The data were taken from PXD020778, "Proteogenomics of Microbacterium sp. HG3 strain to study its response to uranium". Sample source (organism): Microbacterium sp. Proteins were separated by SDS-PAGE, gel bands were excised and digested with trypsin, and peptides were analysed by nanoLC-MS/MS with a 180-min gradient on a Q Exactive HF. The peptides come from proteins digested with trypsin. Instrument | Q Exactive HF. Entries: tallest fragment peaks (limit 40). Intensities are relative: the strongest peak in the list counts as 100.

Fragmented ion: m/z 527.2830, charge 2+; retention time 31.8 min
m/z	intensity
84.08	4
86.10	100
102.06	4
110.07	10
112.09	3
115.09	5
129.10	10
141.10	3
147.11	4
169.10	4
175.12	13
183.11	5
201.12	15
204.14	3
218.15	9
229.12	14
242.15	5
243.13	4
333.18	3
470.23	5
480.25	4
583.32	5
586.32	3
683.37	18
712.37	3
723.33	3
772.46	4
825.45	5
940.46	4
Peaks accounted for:
- 84.08: Imm-K-NH3
- 86.10: Imm-L/I
- 102.06: Imm-E
- 110.07: Imm-H
- 129.10: y1-H2O
- 147.11: y1
- 201.12: a2
- 218.15: y2
- 229.12: b2
- 243.13: internal LE
- 333.18: y3
- 470.23: y4
- 583.32: y5
- 712.37: y6
- 825.45: y7
- 940.46: y8
Possible identities:
1. LDLELHDAK (confidence 99%)
Formula: C46H76N12O16
Precursor error: +1.2 ppm
Share of listed intensity explained: 73%
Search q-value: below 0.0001